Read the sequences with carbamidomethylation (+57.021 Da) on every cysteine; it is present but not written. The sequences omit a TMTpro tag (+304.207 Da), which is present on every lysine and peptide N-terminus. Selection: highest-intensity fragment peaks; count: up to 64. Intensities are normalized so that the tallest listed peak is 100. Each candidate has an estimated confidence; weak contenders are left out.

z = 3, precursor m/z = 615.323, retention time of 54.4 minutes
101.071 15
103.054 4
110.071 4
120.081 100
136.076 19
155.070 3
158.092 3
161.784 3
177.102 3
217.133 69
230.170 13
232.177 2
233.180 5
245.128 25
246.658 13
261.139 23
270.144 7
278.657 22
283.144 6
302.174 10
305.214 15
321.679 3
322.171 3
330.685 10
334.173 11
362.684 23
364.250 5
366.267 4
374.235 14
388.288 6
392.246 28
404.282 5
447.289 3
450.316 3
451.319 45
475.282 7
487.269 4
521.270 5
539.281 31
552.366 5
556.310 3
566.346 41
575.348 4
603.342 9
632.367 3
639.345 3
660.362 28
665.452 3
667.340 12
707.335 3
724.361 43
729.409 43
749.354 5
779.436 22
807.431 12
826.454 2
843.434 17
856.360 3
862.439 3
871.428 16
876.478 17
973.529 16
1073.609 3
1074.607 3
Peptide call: SM(+15.99)QGFPFYDK - 99%
Chemical formula: C73[13C]14H128N14[15N]4O23S
Theoretical neutral mass: 1842.9472 Da
Matched intensity: 71%
Backbone bonds with an ion: 9 of 9
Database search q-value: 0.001
Peak annotations:
- 120.081: immonium F
- 217.133: internal FP-CO
- 451.319: y1
- 729.409: y3
- 724.361: b4
- 566.346: y2
- 539.281: b2
- 660.362: b4-CH4SO
- 392.246: b1
- 245.128: internal FP
- 136.076: immonium Y
- 876.478: y4
- 843.434: a5
- 871.428: b5
- 973.529: y5
- 101.071: immonium Q
- 305.214: intact tag
- 807.431: b5-CH4SO
- 667.340: b3
- 603.342: b3-CH4SO
- 475.282: b2-CH4SO
- 521.270: b2-H2O
- 364.250: a1
- 487.269: y5^2
- 639.345: a3
- 707.335: b4-NH3

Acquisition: Organism(s): Homo sapiens. Experimental condition: strain: PC3; fraction: 17. The protease here was trypsin. Fragmentation by HCD; spectra measured on Q Exactive.